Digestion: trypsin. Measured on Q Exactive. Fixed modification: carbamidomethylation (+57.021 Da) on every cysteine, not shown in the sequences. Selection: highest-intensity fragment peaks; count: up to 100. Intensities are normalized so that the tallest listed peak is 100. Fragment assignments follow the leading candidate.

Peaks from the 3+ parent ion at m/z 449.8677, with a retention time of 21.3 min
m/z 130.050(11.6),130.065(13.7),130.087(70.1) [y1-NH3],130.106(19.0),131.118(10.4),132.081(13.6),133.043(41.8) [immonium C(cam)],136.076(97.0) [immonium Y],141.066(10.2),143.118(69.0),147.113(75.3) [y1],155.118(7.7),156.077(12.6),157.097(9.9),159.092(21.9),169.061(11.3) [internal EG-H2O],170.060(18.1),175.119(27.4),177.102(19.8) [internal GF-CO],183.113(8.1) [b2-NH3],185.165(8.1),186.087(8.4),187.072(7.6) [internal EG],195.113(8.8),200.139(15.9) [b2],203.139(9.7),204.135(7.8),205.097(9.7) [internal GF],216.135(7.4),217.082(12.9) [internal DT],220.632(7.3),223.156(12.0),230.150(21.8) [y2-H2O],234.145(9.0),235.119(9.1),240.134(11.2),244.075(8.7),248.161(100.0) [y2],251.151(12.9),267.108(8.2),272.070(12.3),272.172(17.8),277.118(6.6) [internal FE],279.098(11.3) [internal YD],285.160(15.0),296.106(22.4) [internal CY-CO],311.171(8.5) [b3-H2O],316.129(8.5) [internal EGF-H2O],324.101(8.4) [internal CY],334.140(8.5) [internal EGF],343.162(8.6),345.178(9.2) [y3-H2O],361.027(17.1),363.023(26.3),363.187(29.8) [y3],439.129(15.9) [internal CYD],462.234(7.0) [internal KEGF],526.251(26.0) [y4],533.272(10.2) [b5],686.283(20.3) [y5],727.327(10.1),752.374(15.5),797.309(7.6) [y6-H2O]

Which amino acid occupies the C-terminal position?
Lysine, symbol K.

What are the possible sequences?
AKEGFECYDTK
Posterior probability: 0.99
Alternative assignments: none close

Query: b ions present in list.
b2 and b5.

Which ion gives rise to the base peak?
m/z 248.161 is identified as y2, representing the last 2 residues (TK), charge 1+.

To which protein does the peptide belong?
HHIP like 2 (HHIPL2, F6TAH8), residues 469 to 479.

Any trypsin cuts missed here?
Total missed: 1 (after K2).